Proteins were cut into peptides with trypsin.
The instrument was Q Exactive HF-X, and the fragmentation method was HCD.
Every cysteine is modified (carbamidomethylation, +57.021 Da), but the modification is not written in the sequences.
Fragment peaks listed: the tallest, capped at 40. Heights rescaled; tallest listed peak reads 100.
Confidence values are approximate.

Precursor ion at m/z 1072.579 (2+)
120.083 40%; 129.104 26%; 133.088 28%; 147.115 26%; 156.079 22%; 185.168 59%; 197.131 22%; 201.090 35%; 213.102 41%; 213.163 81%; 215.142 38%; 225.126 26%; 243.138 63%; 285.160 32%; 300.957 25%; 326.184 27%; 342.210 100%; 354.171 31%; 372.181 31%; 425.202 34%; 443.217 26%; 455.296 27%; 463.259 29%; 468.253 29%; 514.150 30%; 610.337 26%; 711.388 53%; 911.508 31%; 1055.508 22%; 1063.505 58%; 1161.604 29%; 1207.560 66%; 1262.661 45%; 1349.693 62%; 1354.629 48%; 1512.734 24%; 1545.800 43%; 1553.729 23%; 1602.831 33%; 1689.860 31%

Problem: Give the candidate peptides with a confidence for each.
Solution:
#1 VIELSGPVSTSYTVTGNLLGH | 99%

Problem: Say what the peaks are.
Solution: 156.079 y1 | 185.168 a2 | 213.102 y2 | 213.163 b2 | 285.160 int(GNL) | 326.184 y3 | 342.210 b3 | 455.296 b4 | 610.337 y6 | 711.388 y7 | 911.508 y9 | 1161.604 y11 | 1262.661 y12 | 1349.693 y13 | 1545.800 y15 | 1602.831 y16 | 1689.860 y17

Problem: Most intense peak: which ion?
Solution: m/z 342.210 is labelled b3, which refers to the first 3 residues (VIE), charge 1+.

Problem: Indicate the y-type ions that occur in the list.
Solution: y1, y2, y3, y6, y7, y9, y11, y12, y13, y15, y16 and y17.

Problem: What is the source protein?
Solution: 3'-5' exoribonuclease YhaM (yhaM, A0A1D2JT56, Brochothrix thermosphacta), residues 198 to 218.

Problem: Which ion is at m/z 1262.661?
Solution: At m/z 1262.661: y12, corresponding to the last 12 residues (TSYTVTGNLLGH), charge 1+.